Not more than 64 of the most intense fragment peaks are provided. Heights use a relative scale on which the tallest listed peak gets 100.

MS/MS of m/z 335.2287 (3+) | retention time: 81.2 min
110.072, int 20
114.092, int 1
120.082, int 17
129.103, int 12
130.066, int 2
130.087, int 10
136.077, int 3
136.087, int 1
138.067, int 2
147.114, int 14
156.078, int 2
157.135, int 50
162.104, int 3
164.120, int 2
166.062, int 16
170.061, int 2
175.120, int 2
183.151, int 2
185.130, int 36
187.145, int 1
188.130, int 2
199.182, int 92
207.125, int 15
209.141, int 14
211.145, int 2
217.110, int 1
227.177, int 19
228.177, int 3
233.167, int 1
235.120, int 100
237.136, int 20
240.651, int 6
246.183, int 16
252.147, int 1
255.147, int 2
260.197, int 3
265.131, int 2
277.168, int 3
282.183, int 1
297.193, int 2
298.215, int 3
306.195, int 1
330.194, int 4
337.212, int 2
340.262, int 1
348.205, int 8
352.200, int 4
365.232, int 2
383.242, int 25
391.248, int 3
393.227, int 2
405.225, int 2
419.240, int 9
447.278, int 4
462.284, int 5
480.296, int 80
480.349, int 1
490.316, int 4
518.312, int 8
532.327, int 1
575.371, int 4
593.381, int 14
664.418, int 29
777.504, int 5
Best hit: LILALPHVK
ID confidence: firm
Competing matches: none close
Calculated monoisotopic mass: 1002.6590 Da
Mass error: +5.3 ppm
Share of listed intensity explained: 85%
Bond coverage: 7 of 8
Protein: Coatomer subunit beta (SEC26, Q5A6M6)
Neutral mass: 1002.664 Da
Order not fixed by the main ion series: none
Labelled peaks: 235.120 [int(PH)], 199.182 [a2], 480.296 [y4], 157.135 [int(LA-CO)], 185.130 [int(LA)], 664.418 [y6], 383.242 [y3], 237.136 [int(HV)], 110.072 [imm. H], 227.177 [b2], 246.183 [y2], 207.125 [int(PH-CO)], 209.141 [int(HV-CO)], 147.114 [y1], 593.381 [y5], 129.103 [y1-H2O], 130.087 [y1-NH3], 419.240 [int(ALPH)], 348.205 [int(LPH)], 240.651 [y4++], 777.504 [y7], 462.284 [y4-H2O], 447.278 [int(LPHV)], 298.215 [int(ILA)], 211.145 [int(LP)], 365.232 [y3-H2O], 183.151 [int(LP-CO)], 297.193 [y5++], 282.183 [int(ALP)], 340.262 [b3]

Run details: Material from Candida albicans was analysed. Recorded for this sample: material: isolated mitochondria; extract: FASP trypsin digest. enzyme=trypsin. Acquisition: HCD on LTQ Orbitrap Elite.